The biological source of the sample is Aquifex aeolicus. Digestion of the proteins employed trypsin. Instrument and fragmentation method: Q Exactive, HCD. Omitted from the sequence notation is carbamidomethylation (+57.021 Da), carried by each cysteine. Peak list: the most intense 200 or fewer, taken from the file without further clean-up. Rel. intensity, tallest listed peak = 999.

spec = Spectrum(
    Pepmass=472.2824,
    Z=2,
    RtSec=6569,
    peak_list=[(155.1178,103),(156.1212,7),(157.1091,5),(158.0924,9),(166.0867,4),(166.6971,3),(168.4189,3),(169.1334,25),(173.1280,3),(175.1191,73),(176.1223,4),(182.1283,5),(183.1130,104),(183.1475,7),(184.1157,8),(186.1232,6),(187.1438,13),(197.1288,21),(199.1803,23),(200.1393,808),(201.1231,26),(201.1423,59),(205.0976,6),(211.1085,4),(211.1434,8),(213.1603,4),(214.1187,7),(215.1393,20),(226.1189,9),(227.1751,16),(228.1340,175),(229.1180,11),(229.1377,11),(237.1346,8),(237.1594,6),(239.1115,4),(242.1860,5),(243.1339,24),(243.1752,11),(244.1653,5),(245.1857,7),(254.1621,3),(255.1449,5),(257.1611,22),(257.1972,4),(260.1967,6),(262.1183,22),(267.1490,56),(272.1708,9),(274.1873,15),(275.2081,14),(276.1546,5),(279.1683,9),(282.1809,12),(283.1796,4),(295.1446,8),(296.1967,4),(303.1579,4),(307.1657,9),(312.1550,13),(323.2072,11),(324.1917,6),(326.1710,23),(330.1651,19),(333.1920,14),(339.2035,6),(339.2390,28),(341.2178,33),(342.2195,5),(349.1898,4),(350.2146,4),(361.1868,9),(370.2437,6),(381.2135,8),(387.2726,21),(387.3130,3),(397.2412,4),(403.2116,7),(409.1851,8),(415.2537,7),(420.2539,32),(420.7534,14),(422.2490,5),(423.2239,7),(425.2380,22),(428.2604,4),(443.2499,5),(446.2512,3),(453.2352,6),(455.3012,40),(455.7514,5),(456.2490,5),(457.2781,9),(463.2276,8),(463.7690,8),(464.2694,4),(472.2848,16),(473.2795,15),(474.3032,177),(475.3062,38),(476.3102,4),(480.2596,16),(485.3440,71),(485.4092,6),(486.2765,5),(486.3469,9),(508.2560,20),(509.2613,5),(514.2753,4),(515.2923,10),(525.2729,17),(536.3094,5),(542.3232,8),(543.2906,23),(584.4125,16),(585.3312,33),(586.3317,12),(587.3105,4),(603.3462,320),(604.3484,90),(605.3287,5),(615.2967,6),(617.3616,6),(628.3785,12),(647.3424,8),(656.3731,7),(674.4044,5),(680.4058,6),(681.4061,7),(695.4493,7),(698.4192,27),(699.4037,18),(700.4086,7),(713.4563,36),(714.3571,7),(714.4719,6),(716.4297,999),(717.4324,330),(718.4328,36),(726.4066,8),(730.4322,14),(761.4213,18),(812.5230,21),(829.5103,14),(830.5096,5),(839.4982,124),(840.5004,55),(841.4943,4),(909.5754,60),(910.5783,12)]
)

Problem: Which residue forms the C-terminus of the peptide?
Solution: R = arginine.

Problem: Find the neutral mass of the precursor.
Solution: 942.550 Da, where the mass equals 2 times (m/z − 1.00728).

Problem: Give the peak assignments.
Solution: 175.1191 [y1]; 274.1873 [y2]; 387.2726 [y3]; 474.3032 [y4]; 603.3462 [y5]; 716.4297 [y6]; 829.5103 [y7]; 228.1340 [b2]; 341.2178 [b3]; 157.1091 [y1-H2O]; 158.0924 [y1-NH3]; 257.1611 [y2-NH3]; 370.2437 [y3-NH3]; 457.2781 [y4-NH3]; 585.3312 [y5-H2O]; 698.4192 [y6-H2O]; 699.4037 [y6-NH3]; 211.1085 [b2-NH3]; 323.2072 [b3-H2O]; 324.1917 [b3-NH3]; 453.2352 [b4-NH3]; 200.1393 [a2]; 463.7690 [prec-NH3^2+]; 472.2848 [prec^2+]; 173.1280 [SL-CO internal]; 183.1130 [SL-H2O internal]; 199.1803 [IL-CO internal]; 201.1231 [SL internal]; 213.1603 [LV internal]; 215.1393 [LE-CO internal]; 227.1751 [IL internal]; 243.1339 [LE internal]; 312.1550 [LES-H2O internal]; 330.1651 [LES internal]; 443.2499 [ILES internal]; 176.1223 [y1 isotope]; 184.1157 [SL-H2O internal isotope]; 201.1423 [a2 isotope]; 229.1377 [b2 isotope]; 342.2195 [b3 isotope]; 464.2694 [prec-NH3^2+ isotope]; 475.3062 [y4 isotope]; 476.3102 [y4 2nd isotope]; 586.3317 [y5-H2O isotope]; 604.3484 [y5 isotope]; 700.4086 [y6-NH3 isotope]; 717.4324 [y6 isotope]; 718.4328 [y6 2nd isotope]; 830.5096 [y7 isotope]

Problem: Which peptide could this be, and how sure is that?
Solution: NILESLVR, 99%
Apparently also in the isolation window: FFGGVPVEVPLKK/3 at m/z 472.95, with 275.2081 [y2]; 295.1446 [b2]; 409.1851 [b4]; 485.3440 [y4]; 508.2560 [b5]; 584.4125 [y5]; 713.4563 [y6]; 812.5230 [y7]; 909.5754 [y8]